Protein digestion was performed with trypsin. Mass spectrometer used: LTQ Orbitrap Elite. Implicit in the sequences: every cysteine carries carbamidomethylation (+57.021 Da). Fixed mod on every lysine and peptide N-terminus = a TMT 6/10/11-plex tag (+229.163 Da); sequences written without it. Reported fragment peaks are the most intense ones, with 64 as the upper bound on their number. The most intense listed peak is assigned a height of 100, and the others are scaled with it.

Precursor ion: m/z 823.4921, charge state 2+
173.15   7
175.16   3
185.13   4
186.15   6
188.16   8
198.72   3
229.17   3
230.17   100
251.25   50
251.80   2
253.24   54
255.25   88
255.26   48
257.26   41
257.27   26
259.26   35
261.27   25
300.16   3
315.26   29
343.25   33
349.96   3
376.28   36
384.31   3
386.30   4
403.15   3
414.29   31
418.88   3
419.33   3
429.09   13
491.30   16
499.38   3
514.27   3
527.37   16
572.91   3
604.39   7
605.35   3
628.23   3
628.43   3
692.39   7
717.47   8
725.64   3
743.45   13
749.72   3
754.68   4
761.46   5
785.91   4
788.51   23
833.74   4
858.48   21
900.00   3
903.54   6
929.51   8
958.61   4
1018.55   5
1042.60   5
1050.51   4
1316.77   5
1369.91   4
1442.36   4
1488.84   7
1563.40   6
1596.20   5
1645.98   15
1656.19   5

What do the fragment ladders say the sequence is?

The precursor is at m/z 823.4921, its charge is 2+, and its neutral mass is 1644.970 Da.

In the y series, reading runs from the C-terminus and begins at water plus a proton (19.018):
y1 376.28: +357.26 = K(+229.16)
y2 491.30: +115.02 = D
y3 604.39: +113.09 = L/I
y4 717.47: +113.08 = L/I
y5 788.51: +71.04 = A
y6 903.54: +115.03 = possibly D
y7 1018.55: +115.01 = D
The gap from the last y ion to the whole peptide (MH+) is 627.43, which corresponds to a gap (residues unknown)

Reading the b ions from the N-terminus, with a proton (1.007) as the start:
b1 343.25: +342.24 = L/I with the terminal +229.16
b2 414.29: +71.04 = A
b3 527.37: +113.08 = L/I
b4 628.43: +101.06 = T
b5 743.45: +115.02 = D
b6 858.48: +115.03 = possibly D
b7 929.51: +71.03 = A
b8 1042.60: +113.09 = L/I
The last b ion falls 585.37 short of MH+ minus water, which corresponds to a gap (residues unknown)

Combined: LALTD[115.03 Da]ALLDK. These steps give only the mass of each gap. Any L could be I.

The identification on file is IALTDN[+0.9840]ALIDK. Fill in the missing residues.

115.03 Da is N[+0.9840], whose residues add up to 115.027.
Calculated mass 1644.970 Da; observed 1644.970 Da.

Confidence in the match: confident
Interpreted peaks:
- y(1)+, 376.28
- y(2)+, 491.30
- y(3)+, 604.39
- y(4)+, 717.47
- y(5)+, 788.51
- y(6)+, 903.54
- y(7)+, 1018.55
- b(1)+, 343.25
- b(2)+, 414.29
- b(3)+, 527.37
- b(4)+, 628.43
- b(5)+, 743.45
- b(6)+, 858.48
- b(7)+, 929.51
- b(8)+, 1042.60
- a(1)+, 315.26
- a(2)+, 386.30
- a(3)+, 499.38
- prec+, 1645.98
- internal N[+0.9840]AL, 300.16
- internal TDN[+0.9840]A, 403.15
- tag ion, 230.17